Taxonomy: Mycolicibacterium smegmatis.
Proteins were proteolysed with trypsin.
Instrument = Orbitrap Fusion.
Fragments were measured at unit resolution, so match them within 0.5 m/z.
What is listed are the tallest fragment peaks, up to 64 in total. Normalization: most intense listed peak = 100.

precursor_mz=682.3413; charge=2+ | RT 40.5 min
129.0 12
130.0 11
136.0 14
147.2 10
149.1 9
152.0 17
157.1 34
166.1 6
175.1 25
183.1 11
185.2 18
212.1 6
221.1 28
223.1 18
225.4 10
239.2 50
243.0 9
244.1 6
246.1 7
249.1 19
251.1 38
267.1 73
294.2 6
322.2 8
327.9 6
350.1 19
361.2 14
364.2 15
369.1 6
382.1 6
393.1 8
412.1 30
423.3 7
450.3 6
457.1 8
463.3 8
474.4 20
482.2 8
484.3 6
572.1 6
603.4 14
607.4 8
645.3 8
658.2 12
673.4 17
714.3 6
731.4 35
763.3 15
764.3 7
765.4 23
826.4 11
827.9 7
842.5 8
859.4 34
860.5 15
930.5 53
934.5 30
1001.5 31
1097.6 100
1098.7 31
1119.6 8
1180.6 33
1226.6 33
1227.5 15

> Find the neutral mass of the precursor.
From (m/z − 1.00728) × 2 we get 1362.668 Da.

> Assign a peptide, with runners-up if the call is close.
- HEYGNGVAIFTR	almost certain

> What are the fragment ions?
[(1097.6, "y10"), (267.1, "b2"), (239.2, "a2"), (157.1, "y1-H2O"), (1226.6, "y11"), (1098.7, "y10 iso1"), (934.5, "y9"), (412.1, "b3-H2O"), (175.1, "y1"), (249.1, "b2-H2O"), (673.4, "precursor-H2O++"), (1227.5, "y11 iso1"), (136.0, "immonium Y"), (658.2, "b6"), (607.4, "y5"), (423.3, "y3"), (382.1, "y7++")]

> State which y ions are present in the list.
y1, y3, y5, y7, y9, y10 and y11.

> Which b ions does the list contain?
b2 and b6.

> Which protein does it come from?
methylmalonate-semialdehyde dehydrogenase (CoA acylating) (mmsA, I7F8Q0), residues 415 to 426.

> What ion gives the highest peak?
That peak, m/z 1097.6, is y10: the last 10 residues (YGNGVAIFTR), charge 1+.